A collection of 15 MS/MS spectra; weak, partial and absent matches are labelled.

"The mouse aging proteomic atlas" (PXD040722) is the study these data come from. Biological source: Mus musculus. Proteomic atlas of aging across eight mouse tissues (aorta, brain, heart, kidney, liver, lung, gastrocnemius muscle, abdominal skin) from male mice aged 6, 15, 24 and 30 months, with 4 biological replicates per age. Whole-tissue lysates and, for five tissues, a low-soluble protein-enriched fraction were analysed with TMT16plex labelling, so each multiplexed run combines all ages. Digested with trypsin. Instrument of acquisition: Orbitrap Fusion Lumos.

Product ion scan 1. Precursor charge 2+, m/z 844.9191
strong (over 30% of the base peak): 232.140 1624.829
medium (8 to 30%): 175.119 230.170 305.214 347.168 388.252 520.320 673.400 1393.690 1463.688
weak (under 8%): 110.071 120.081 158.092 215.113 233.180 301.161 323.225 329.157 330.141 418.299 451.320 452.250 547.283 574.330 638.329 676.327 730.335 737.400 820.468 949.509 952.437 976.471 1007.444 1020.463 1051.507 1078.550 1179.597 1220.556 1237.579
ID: (+304.21)-M(+15.99)WVFEETVN(+0.98)GR 99%
Calculated monoisotopic mass: 1687.8200 Da; Explained intensity: 67%; Measured neutral mass: 1687.824 Da
What each peak is:
y(1): 175.119
y(2): 232.140
y(3): 347.168
y(5): 547.283
y(6): 676.327
y(8): 952.437
y(9): 1051.507
y(10): 1237.579
b(1): 452.250
b(2): 638.329
b(3): 737.400
y(1)-NH3: 158.092
y(2)-NH3: 215.113
y(3)-H2O: 329.157
y(3)-NH3: 330.141
y(10)-NH3: 1220.556
b(2)-CH4SO: 574.330
b(3)-CH4SO: 673.400
b(4)-CH4SO: 820.468
b(5)-CH4SO: 949.509
b(6)-CH4SO: 1078.550
b(7)-CH4SO: 1179.597
b(9)-CH4SO: 1393.690
Imm-F: 120.081
whole tag: 305.214

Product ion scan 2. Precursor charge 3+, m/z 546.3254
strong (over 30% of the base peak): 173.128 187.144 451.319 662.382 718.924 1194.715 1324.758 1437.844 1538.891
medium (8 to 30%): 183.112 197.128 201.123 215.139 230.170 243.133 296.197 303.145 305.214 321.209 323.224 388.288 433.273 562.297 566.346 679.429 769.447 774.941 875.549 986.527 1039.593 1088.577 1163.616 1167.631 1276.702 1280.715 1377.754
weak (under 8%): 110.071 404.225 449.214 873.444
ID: VTLEYRPVIDK(+304.21) 99%
Calculated monoisotopic mass: 1635.9520 Da; Explained intensity: 42%; Measured neutral mass: 1635.954 Da
What each peak is:
y(1): 451.319
y(2): 566.346
y(3): 679.429
y(5): 875.549
y(7): 1194.715
y(8)++: 662.382
y(9)++: 718.924
y(10)++: 769.447
b(2): 201.123
b(2)-H2O: 183.112
b(3)-H2O: 296.197
a(2): 173.128
EYR internal: 449.214
LEYR internal: 562.297
whole tag: 305.214

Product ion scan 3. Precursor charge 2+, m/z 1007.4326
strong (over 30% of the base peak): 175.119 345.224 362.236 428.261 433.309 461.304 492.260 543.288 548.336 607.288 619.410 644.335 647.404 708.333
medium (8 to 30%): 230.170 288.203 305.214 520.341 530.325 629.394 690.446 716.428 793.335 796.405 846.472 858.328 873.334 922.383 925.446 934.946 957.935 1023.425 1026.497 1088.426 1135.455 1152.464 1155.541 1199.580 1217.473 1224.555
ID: [+304.2071]-GVSVC[+45.9877]ETEC[+45.9877]TDM[+15.9949]GLR via the M+2 peak 90%
Measured neutral mass: 2012.851 Da (M+2 peak)
What each peak is:
y(1): 175.119
y(2): 288.203
y(3): 345.224
y(4): 492.260
y(5): 607.288
y(6): 708.333
b(1): 362.236
b(2): 461.304
b(3): 548.336
b(4): 647.404
b(5): 796.405
b(6): 925.446
b(7): 1026.497
b(8): 1155.541
y(4)-CH4SO: 428.261
y(5)-CH4SO: 543.288
y(6)-CH4SO: 644.335
y(7)-CH4SO: 793.335
y(9)-CH4SO: 1023.425
y(10)-CH4SO: 1152.464
b(3)-H2O: 530.325
b(4)-H2O: 629.394
a(2): 433.309
a(3): 520.341
a(4): 619.410
whole tag: 305.214

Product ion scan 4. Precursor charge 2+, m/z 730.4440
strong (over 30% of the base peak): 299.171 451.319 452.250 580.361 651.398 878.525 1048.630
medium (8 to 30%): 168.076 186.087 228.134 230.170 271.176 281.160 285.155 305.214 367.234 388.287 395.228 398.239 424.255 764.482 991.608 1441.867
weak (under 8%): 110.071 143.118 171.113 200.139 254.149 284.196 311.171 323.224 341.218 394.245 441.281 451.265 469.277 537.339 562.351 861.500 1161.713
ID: QGLLGINIAEK(+304.21) 99%
Calculated monoisotopic mass: 1458.8731 Da; Explained intensity: 85%; Measured neutral mass: 1458.873 Da
What each peak is:
y(1): 451.319
y(2): 580.361
y(3): 651.398
y(4): 764.482
y(5): 878.525
y(6): 991.608
y(7): 1048.630
y(8): 1161.713
b(2): 186.087
b(3): 299.171
b(5): 469.277
y(2)-H2O: 562.351
y(5)-NH3: 861.500
b(2)-H2O: 168.076
b(3)-H2O: 281.160
b(4)-H2O: 394.245
b(4)-NH3: 395.228
b(5)-H2O: 451.265
b(5)-NH3: 452.250
a(3): 271.176
a(5): 441.281
GL-CO internal: 143.118
GL internal: 171.113
IN-CO internal: 200.139
IN internal: 228.134
GLL internal: 284.196
GIN internal: 285.155
INI internal: 341.218
LGIN internal: 398.239
whole tag: 305.214

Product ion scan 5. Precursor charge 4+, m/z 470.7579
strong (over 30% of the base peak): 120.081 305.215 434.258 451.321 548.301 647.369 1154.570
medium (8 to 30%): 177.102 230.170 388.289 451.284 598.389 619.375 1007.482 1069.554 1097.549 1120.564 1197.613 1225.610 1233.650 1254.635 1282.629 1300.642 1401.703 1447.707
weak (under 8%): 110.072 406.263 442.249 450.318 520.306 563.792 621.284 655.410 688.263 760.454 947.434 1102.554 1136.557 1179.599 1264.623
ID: (+304.21)-ENVLIGEGAGFK(+304.21) with a calcium ion in place of two protons (+37.947 Da) (unlocalised) 90%
Measured neutral mass: 1879.002 Da
What each peak is:
y(1): 451.321
y(2): 598.389
y(3): 655.410
y(7): 1007.482
y(8): 1120.564
y(9): 1233.650
b(1): 434.258
b(2): 548.301
b(3): 647.369
b(4): 760.454
b(7): 1097.549
b(8): 1154.570
b(9): 1225.610
b(10): 1282.629
y(8)-H2O: 1102.554
b(8)-H2O: 1136.557
b(10)-H2O: 1264.623
a(1): 406.263
a(2): 520.306
a(3): 619.375
a(7): 1069.554
a(9): 1197.613
a(10): 1254.635
Imm-F: 120.081
whole tag: 305.215

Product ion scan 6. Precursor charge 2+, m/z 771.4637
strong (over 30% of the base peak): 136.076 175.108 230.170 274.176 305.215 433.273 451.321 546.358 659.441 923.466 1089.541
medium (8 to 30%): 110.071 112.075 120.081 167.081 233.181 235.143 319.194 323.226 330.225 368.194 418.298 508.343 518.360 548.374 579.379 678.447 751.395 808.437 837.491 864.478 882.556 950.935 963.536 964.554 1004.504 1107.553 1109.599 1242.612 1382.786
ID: (+304.21)-LW(+31.99)DLVAGK(+304.21) 40%; or something else 60%
Measured neutral mass: 1540.913 Da
What each peak is:
y(1): 451.321
y(2): 508.343
y(3): 579.379
y(4): 678.447
b(1): 418.298
b(3): 751.395
b(4): 864.478
whole tag: 305.215

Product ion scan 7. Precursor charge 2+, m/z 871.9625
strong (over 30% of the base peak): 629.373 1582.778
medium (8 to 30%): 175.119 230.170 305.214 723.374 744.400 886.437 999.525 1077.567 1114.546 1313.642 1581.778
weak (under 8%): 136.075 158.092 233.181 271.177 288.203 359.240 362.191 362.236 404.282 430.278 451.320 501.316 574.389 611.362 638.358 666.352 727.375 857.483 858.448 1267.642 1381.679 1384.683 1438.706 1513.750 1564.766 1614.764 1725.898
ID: (+304.21)-GNW(+3.99)GYLDQAAALR 90%
Calculated monoisotopic mass: 1741.9072 Da; Explained intensity: 70%; Measured neutral mass: 1741.910 Da
What each peak is:
y(1): 175.119
y(2): 288.203
y(3): 359.240
y(4): 430.278
y(5): 501.316
y(6): 629.373
y(7): 744.400
y(8): 857.483
y(10): 1077.567
y(11): 1267.642
y(12): 1381.679
b(1): 362.236
b(3): 666.352
b(4): 723.374
b(5): 886.437
b(6): 999.525
b(7): 1114.546
b(9): 1313.642
b(10): 1384.683
y(1)-NH3: 158.092
y(2)-NH3: 271.177
y(7)-NH3: 727.375
a(3): 638.358
a(5): 858.448
Imm-Y: 136.075
whole tag: 305.214

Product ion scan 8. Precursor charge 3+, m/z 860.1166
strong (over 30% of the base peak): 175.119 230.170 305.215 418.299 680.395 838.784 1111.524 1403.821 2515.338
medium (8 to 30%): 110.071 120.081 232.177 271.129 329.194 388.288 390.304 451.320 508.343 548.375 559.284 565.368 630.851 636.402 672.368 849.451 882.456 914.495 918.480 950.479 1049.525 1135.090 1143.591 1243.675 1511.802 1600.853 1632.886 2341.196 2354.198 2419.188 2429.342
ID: (+304.21)-LFDSN(+0.98)NDGK(+304.21)LELTEM(+15.99)AR 80%; or something else 20%
Measured neutral mass: 2577.328 Da
What each peak is:
y(1): 175.119
b(1): 418.299
b(2): 565.368
b(3): 680.395
b(5): 882.456
b(7): 1111.524
b(9): 1600.853
y(3)-CH4SO: 329.194
y(5)-CH4SO: 559.284
y(6)-CH4SO: 672.368
y(8)-CH4SO: 914.495
y(10)-CH4SO: 1403.821
y(12)-CH4SO: 1632.886
a(1): 390.304
precursor-CH4SO+++: 838.784
Imm-F: 120.081
whole tag: 305.215

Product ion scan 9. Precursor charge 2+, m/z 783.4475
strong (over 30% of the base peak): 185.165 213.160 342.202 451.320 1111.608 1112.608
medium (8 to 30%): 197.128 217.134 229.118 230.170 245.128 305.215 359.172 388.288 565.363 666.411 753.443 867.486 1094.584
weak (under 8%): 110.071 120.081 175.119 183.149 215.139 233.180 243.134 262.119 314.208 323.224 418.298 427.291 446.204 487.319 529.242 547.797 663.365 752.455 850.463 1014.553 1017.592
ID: IVEIPFNSTNK(+304.21) 99%
Calculated monoisotopic mass: 1564.8785 Da; Explained intensity: 79%; Measured neutral mass: 1564.880 Da
What each peak is:
y(1): 451.320
y(2): 565.363
y(3): 666.411
y(4): 753.443
y(5): 867.486
y(6): 1014.553
y(7): 1111.608
b(2): 213.160
b(3): 342.202
y(5)-NH3: 850.463
y(7)-NH3: 1094.584
y(7)-NH3++: 547.797
a(2): 185.165
a(3): 314.208
EI-CO internal: 215.139
PF-CO internal: 217.134
VE internal: 229.118
EI internal: 243.134
PF internal: 245.128
FN internal: 262.119
PFN internal: 359.172
PFNS internal: 446.204
Imm-F: 120.081
whole tag: 305.215

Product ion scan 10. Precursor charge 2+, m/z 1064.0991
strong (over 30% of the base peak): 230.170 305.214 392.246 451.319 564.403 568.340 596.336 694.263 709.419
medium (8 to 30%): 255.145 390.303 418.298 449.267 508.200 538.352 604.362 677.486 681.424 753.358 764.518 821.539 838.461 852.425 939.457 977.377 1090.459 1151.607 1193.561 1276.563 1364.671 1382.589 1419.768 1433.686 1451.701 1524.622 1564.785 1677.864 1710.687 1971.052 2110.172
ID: (+304.21)-SGFIEED(-18.01)ELGSILK(+304.21) 40%; or (+304.21)-SGFIEE(-18.01)DELGSILK(+304.21) 25%; or (+304.21)-SGFIEEDE(-18.01)LGSILK(+304.21) 25%
Localization is not certain.
Measured neutral mass: 2126.184 Da
What each peak is, assuming the first:
y(1): 451.319
y(2): 564.403
y(3): 677.486
y(4): 764.518
y(5): 821.539
b(1): 392.246
b(2): 449.267
b(3): 596.336
b(4): 709.419
b(5): 838.461
b(8): 1193.561
a(3): 568.340
a(4): 681.424
whole tag: 305.214

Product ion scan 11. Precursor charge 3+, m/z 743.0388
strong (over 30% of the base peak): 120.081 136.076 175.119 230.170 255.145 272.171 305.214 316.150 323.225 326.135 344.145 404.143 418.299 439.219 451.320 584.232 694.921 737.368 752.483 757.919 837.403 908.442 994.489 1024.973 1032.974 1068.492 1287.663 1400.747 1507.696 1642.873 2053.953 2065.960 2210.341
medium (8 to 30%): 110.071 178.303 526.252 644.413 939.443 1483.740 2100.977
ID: [+304.2071]-SGNRPNVEEILEYC[+45.9877]PR via the M+1 peak 90%
Measured neutral mass: 2226.095 Da (M+1 peak)
What each peak is:
y(1): 175.119
y(2): 272.171
y(4): 584.232
y(7): 939.443
y(8): 1068.492
y(12): 1507.696
b(9): 1287.663
b(10): 1400.747
b(12): 1642.873
y(2)-NH3: 255.145
y(3)-NH3: 404.143
Imm-Y: 136.076
whole tag: 305.214

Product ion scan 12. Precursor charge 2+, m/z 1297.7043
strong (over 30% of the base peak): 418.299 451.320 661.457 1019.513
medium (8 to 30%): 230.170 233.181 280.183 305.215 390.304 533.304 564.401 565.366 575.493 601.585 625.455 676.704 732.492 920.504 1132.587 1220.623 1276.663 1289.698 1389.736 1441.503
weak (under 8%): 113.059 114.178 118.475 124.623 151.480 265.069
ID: (+304.21)-IFN(-17.03)NGADLSGITEENAPLK(+304.21) 35%; or (+304.21)-IFNN(-17.03)GADLSGITEENAPLK(+304.21) 35%; or something else 30%
Localization is not certain.
Measured neutral mass: 2593.394 Da
What each peak is, assuming the first:
y(1): 451.320
y(2): 564.401
y(3): 661.457
y(4): 732.492
b(1): 418.299
b(2): 565.366
b(7): 1019.513
b(8): 1132.587
b(11): 1389.736
a(1): 390.304
whole tag: 305.215

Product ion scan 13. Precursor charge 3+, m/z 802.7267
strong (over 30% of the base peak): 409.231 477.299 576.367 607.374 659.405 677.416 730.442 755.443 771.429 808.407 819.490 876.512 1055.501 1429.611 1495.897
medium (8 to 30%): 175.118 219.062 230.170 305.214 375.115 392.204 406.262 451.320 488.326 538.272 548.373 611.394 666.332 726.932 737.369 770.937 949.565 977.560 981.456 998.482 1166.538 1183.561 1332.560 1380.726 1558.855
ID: [+304.2071]-TAVTAAGTPC[+45.9877]QGW[+3.9949]AAQEPHR 40%; or something else 60%
Measured neutral mass: 2405.158 Da
What each peak is:
y(1): 175.118
y(3): 409.231
y(4): 538.272
y(5): 666.332
y(6): 737.369
y(7): 808.407
y(8): 998.482
y(9): 1055.501
y(10): 1183.561
y(11): 1332.560
y(12): 1429.611
b(1): 406.262
b(2): 477.299
b(3): 576.367
b(4): 677.416
b(6): 819.490
b(7): 876.512
b(8): 977.560
y(3)-NH3: 392.204
y(8)-NH3: 981.456
y(10)-NH3: 1166.538
b(4)-H2O: 659.405
b(5)-H2O: 730.442
a(3): 548.373
a(8): 949.565
PC[+45.9877]Q internal: 375.115
whole tag: 305.214

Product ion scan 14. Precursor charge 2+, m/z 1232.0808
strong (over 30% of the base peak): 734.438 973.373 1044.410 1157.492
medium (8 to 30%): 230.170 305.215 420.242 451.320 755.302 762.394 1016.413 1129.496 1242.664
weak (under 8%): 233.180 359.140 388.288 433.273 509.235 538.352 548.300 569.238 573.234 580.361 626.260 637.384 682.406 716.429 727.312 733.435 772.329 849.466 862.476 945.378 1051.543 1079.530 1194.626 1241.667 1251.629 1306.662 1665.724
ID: [+304.2071]-DC[+45.9877]GEW[+31.9898]AIP[+15.9949]GGMVDPGEK[+304.2071] 30%; or [+304.2071]-DC[+45.9877]GEW[+31.9898]AIPGGM[+15.9949]VDPGEK[+304.2071] 10%; or something else 60%
Localization is not certain.
Measured neutral mass: 2462.147 Da
What each peak is, assuming the first:
y(1): 451.320
y(2): 580.361
y(3): 637.384
y(4): 734.438
y(5): 849.466
y(10): 1306.662
b(1): 420.242
b(2): 569.238
b(3): 626.260
b(4): 755.302
b(5): 973.373
b(6): 1044.410
b(7): 1157.492
y(4)-H2O: 716.429
a(4): 727.312
a(5): 945.378
a(6): 1016.413
a(7): 1129.496
P[+15.9949]GGM internal: 359.140
P[+15.9949]GGMVD internal: 573.234
whole tag: 305.215

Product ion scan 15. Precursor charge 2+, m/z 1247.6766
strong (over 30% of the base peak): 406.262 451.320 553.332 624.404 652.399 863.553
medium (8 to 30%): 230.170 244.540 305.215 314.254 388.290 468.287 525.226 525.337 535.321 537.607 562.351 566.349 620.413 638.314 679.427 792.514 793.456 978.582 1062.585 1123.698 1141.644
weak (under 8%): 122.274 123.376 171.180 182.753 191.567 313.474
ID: (+304.21)-TFVPM(+15.99)TENIYN(+0.98)AIIDK(+304.21) 90%
Calculated monoisotopic mass: 2493.3322 Da; Explained intensity: 72%; Measured neutral mass: 2493.339 Da
What each peak is:
y(1): 451.320
y(2): 566.349
y(3): 679.427
y(4): 792.514
y(5): 863.553
y(6): 978.582
y(7): 1141.644
b(1): 406.262
b(2): 553.332
b(3): 652.399
b(2)-H2O: 535.321
b(7)-CH4SO: 1062.585
a(2): 525.337
a(3): 624.404
whole tag: 305.215